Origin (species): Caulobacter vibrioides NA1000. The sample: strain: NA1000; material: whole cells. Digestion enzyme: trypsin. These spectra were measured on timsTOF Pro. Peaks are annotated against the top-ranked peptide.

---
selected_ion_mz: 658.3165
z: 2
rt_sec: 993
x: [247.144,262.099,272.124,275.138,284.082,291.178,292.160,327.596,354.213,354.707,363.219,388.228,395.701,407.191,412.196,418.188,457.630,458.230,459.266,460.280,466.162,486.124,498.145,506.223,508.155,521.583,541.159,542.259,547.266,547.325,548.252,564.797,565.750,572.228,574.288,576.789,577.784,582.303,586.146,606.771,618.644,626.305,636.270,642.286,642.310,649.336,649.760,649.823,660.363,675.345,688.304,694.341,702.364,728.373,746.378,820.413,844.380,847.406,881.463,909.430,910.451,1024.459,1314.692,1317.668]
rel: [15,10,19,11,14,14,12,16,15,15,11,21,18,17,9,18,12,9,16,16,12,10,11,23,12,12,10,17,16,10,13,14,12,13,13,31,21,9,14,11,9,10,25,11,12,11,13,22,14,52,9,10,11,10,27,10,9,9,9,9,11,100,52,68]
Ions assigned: 1024.459 y10; 675.345 y7; 576.789 y11^2; 746.378 y8; 388.228 y4; 407.191 b3; 459.266 y5; 574.288 y6; 292.160 b2; 275.138 b2-NH3; 728.373 y8-H2O; 909.430 y9
Candidates:
1. YKDYATN(+0.98)AAAAR - secure, 99%
Molecular formula: C57H86N16O20; Calculated mass: 1314.6204 Da; Precursor error: -1.5 ppm; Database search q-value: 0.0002; Species: Caulobacter vibrioides; Measured neutral mass: 1314.618 Da; Residues the ladder does not order: A9-R12